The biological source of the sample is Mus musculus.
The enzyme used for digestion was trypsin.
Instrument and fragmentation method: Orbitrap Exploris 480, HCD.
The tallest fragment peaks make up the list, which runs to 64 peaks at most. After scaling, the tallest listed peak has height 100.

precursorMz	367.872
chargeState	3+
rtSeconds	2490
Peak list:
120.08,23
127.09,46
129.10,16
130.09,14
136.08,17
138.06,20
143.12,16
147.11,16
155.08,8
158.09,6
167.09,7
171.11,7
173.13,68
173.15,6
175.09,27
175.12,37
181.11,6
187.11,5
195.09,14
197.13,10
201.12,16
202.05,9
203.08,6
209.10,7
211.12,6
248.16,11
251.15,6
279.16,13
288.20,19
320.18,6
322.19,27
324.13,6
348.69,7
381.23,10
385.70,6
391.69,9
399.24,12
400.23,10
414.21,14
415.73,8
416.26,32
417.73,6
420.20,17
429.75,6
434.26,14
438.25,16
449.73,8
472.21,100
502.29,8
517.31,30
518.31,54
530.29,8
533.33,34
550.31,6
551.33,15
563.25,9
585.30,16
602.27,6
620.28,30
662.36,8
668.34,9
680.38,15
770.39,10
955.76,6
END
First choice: AREDITQLR (0.99)
Mods: none; Formula: C45H80N16O16; Calculated mass: 1100.5938 Da; Bonds covered: 5 of 8; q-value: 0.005
Peak assignments:
mz,ion
175.12,y1
288.20,y2
416.26,y3
517.31,y4
472.21,b4
585.30,b5
158.09,y1-NH3
399.24,y3-NH3
211.12,b2-NH3
668.34,b6-H2O
Apparently also in the isolation window: AMAM(+15.99)ELGPHK [z=3] - y1 147.11, b2 203.08, y3 381.23, y4 438.25, y5 551.33, y6 680.38